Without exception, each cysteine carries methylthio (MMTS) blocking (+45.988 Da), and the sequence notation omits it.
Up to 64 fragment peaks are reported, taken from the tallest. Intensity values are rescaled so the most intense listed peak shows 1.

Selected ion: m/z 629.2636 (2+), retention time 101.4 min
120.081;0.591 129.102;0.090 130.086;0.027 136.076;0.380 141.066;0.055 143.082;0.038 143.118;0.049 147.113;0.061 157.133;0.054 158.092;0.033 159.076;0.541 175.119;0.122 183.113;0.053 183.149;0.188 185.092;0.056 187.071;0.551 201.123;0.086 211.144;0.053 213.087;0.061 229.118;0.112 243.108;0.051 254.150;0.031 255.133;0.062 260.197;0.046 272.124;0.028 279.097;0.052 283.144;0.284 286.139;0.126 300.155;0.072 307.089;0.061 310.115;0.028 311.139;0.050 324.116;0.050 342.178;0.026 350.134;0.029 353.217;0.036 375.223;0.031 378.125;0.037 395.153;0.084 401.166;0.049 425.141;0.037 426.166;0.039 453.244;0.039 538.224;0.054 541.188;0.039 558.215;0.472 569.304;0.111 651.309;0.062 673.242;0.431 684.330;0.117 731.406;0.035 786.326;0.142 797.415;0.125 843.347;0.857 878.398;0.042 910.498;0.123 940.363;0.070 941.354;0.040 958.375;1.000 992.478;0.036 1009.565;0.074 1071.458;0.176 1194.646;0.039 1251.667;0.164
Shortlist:
1. DALDGLDYACR | 99%
Modified residues: only the fixed ones
Calculated mass: 1256.5166 Da
Precursor error: -3.1 ppm
Bonds covered: 9 of 10
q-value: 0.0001
Stretches of unproven order: D1-A2
Fragment annotation: 136.076: imm. Y, 158.092: y1-17, 159.076: a2, 175.119: y1, 187.071: b2, 201.123: internal LD-28, 229.118: internal LD, 279.097: internal DY, 286.139: internal LDG, 300.155: b3, 307.089: y2-17, 324.116: y2, 350.134: internal DYA, 378.125: y3-17, 395.153: y3, 401.166: internal DGLD, 541.188: y4-17, 558.215: y4, 673.242: y5, 786.326: y6, 843.347: y7, 940.363: y8-18, 941.354: y8-17, 958.375: y8, 1071.458: y9

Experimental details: Organism(s): Marchantia polymorpha. Proteolysis: trypsin. Precursors were fragmented using HCD; instrument: Orbitrap Exploris 480.